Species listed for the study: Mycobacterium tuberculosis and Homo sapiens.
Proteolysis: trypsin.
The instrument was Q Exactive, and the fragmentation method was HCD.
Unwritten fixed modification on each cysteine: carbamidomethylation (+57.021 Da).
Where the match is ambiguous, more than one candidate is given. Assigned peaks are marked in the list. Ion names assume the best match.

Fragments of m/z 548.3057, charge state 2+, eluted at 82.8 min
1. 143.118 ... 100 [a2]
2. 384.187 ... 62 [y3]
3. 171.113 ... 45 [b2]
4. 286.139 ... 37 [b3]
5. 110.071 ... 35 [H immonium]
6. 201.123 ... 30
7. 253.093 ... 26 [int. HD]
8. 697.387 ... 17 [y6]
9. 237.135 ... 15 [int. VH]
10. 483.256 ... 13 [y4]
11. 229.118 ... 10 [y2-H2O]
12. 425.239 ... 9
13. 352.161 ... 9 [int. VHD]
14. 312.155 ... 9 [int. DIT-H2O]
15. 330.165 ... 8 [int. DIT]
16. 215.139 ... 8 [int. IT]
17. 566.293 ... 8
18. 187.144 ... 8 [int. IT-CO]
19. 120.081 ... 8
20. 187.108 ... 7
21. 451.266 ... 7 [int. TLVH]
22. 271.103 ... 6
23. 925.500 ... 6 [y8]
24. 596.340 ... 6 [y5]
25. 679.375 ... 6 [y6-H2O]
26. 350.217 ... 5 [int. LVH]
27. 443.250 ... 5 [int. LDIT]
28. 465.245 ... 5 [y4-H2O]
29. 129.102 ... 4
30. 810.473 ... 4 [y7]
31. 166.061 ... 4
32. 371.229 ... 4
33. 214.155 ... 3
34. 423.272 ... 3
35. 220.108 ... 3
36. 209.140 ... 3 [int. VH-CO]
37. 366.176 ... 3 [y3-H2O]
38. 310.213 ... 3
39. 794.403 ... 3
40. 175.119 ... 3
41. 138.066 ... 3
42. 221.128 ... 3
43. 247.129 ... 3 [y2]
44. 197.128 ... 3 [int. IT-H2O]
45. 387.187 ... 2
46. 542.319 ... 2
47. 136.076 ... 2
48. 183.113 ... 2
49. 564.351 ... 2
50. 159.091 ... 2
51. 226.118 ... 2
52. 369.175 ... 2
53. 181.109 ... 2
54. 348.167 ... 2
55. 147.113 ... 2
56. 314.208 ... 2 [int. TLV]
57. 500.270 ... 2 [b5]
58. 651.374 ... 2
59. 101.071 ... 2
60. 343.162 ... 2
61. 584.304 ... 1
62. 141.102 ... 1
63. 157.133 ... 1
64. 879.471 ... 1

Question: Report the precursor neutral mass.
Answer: 1094.597 Da, where the mass equals 2 times (m/z − 1.00728).

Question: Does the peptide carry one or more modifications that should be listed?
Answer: No, none to report.

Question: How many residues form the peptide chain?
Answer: Residue count: 10.

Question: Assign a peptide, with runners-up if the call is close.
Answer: GLDITLVHDI (near certain, 99%)

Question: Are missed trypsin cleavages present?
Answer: None were missed.